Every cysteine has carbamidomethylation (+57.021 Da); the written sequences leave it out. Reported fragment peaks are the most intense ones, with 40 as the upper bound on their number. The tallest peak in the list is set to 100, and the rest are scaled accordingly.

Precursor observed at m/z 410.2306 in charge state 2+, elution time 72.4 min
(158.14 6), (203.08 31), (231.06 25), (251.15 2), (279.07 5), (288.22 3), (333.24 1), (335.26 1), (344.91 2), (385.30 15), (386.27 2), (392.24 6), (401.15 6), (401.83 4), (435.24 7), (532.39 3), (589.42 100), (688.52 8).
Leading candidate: MVGFPLR 99%
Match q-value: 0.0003 | Organism: Bacillus subtilis
Peak labels: y1-NH3 at 158.14 | a2 at 203.08 | b2 at 231.06 | y3 at 385.30 | y3 13C at 386.27 | parent-H2O^2+ at 401.15 | b4 at 435.24 | y5 at 589.42 | y6 at 688.52

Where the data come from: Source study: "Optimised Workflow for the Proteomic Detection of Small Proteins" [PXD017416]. Material from Bacillus subtilis subsp. subtilis str. 168 was analysed. Sample details: strain: 168 trp+; material: cells; extract: trypsin digest; method: LTQ Orbitrap Elite, CID. Digest: trypsin. Ions fragmented via CID. Low-resolution MS/MS; allow 0.5 m/z on fragment masses.